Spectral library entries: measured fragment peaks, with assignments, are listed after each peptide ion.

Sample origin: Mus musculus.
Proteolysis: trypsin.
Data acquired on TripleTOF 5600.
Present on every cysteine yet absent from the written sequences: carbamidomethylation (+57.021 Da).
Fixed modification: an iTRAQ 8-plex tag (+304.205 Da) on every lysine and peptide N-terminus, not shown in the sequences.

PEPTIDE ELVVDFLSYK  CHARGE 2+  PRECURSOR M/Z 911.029
{145.100, 33.1}
{147.110, 31.3}
{159.100, 37.5}
{160.090, 37.5}
{171.058, 62.5}
{201.178, 70.6}
{203.184, 43.8}
{219.191, 56.3}
{221.189, 33.2}
{255.082, 68.7}
{257.091, 31.3}
{305.203, 64.3}
{387.161, 20.4}
{404.282, 20.4}
{418.312, 20.5}
{434.250, 100.0} = b1
{440.205, 18.9}
{451.316, 89.2} = y1
{481.241, 18.9}
{546.344, 20.4}
{547.333, 81.4} = b2
{548.372, 25.1}
{574.315, 32.9}
{611.897, 20.5}
{614.377, 50.0} = y2
{635.400, 47.1}
{646.391, 83.1} = b3
{662.393, 22.1}
{680.394, 31.3}
{701.374, 25.0}
{706.375, 20.5}
{719.398, 95.5}
{745.458, 31.3} = b4
{745.489, 37.5}
{754.427, 20.5}
{813.512, 25.0}
{819.440, 47.1}
{833.479, 20.5}
{848.527, 26.7}
{860.500, 45.5} = b5
{880.502, 62.5}
{902.050, 20.4}
{902.483, 25.0}
{961.558, 25.0} = y5
{965.530, 67.6}
{999.624, 25.0}
{1098.629, 25.0}
{1120.611, 25.1}
{1207.666, 20.4} = b8
{1280.698, 20.4}
{1290.686, 37.5}
{1371.718, 18.8}
{1387.802, 20.4} = y9
{2545.565, 26.7}
Estimated confidence: near certain